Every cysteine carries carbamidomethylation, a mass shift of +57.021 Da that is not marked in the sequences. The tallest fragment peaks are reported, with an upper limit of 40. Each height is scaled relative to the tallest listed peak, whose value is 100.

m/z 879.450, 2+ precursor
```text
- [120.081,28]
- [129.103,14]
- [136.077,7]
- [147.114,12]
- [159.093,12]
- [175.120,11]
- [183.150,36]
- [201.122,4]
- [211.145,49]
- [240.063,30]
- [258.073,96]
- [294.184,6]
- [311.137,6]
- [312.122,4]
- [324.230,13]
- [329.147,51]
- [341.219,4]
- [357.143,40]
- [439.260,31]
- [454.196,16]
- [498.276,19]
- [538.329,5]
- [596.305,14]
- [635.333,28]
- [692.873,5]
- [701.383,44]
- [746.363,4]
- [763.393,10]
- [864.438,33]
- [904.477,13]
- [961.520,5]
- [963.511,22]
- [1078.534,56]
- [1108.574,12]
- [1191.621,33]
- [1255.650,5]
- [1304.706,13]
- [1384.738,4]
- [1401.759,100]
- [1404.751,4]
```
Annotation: y1 147.11 | y2 294.18 | y4 498.28 | y5 635.33 | y6 763.39 | y7 864.44 | y8 963.51 | y9 1078.53 | y10 1191.62 | y11 1304.71 | y12 1401.76 | y12²⁺ 701.38 | b2 258.07 | b3 357.14 | b4 454.20 | y1-H2O 129.10 | y6-NH3 746.36 | y12-NH3 1384.74 | y12-NH3²⁺ 692.87 | b2-H2O 240.06 | a3 329.15 | internal PL-CO 183.15 | internal PL 211.15 | internal PLI 324.23 | internal PLID 439.26 | internal PLIDV 538.33 | F immonium 120.08
Call: [Formyl]-DNVPLIDVTQHGFFK
P(correct): 0.85
Calculated mass: 1756.8784 Da; Matched intensity: 89%; Backbone bonds with an ion: 12 of 14; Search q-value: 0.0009; Precursor neutral mass: 1756.885 Da

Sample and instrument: The sample was sourced from Arabidopsis thaliana. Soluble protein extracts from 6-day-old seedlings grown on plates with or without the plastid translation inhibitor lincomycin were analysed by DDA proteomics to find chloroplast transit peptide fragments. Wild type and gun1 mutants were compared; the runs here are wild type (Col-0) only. Experimental condition: strain: Col-0; genotype: wild type; material: seedlings (cotyledons); treatment: none (no lincomycin); time: 6 days after sowing; extract: soluble protein fraction. Digestion enzyme: trypsin. Data were collected on Q Exactive.